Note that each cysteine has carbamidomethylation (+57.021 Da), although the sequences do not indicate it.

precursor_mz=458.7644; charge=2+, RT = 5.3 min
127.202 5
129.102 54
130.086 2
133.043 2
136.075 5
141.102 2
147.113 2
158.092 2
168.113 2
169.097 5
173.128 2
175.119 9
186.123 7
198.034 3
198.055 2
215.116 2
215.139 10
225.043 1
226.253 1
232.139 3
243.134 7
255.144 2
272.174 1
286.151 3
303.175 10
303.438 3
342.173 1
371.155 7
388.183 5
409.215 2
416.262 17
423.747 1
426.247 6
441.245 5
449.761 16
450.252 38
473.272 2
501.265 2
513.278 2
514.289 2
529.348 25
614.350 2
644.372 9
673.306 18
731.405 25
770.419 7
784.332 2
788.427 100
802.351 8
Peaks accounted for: y1 +R (175.119) | y2 +G (232.139) | y3 +A (303.175) | y4 +I (416.262) | y5 +I (529.348) | y6 +D (644.372) | y7 +S (731.405) | y8 +G (788.427) | b2 +KG (186.123) | b4 +SD (388.183) | b5 +I (501.265) | b6 +I (614.350) | y1-NH3 (158.092) | y2-NH3 (215.116) | y3-NH3 (286.151) | y8-H2O (770.419) | b2-H2O (168.113) | b2-NH3 (169.097) | b3-H2O (255.144) | b4-NH3 (371.155) | a5 (473.272) | precursor-H2O++ (449.761) | precursor-NH3++ (450.252)
Top candidate: KGSDIIAGR
How sure: firm
Alternatives: -
Mods: none
Elemental formula: C38H69N13O13
Theoretical neutral mass: 915.5138 Da
Precursor mass error: +0.5 ppm
Explained intensity: 67%
Bond coverage: 8 of 8
Neutral mass: 915.514 Da
Probably co-isolated: LECSPGPR (2+), giving b2 (243.134) | y2 (272.174) | y4 (426.247) | y5 (513.278) | y6 (673.306) | y7 (802.351)

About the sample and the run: Digestion was done with trypsin. The data were collected using HCD fragmentation.